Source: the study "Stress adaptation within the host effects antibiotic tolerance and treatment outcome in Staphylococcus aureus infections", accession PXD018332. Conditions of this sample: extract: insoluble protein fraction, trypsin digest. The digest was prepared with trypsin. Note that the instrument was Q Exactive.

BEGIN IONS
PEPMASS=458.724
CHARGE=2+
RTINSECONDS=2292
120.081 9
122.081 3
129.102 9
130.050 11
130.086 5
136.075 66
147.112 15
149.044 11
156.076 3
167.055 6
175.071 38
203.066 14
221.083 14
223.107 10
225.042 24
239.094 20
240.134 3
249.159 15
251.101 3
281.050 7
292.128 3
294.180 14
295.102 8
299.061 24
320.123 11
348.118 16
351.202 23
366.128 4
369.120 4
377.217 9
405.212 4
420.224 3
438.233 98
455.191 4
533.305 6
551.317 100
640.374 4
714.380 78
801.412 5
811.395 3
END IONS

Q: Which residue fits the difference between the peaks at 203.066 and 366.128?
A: A difference of 163.062 is observed; it matches tyrosine (Y), residue mass 163.063.

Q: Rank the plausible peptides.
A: DSYISGFK 99%

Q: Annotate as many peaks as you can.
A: 551.32 (y5), 438.23 (y4), 714.38 (y6), 136.08 (immonium Y), 175.07 (a2), 351.20 (y3), 348.12 (b3-H2O), 147.11 (y1), 294.18 (y2), 203.07 (b2), 223.11 (internal SY-CO), 120.08 (immonium F), 129.10 (y1-H2O), 533.31 (y5-H2O), 801.41 (y7), 130.09 (y1-NH3), 366.13 (b3), 405.21 (internal ISGF), 292.13 (internal SGF), 251.10 (internal SY), 420.22 (y4-H2O)

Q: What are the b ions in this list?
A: b2 and b3.

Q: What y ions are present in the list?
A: y1, y2, y3, y4, y5, y6 and y7.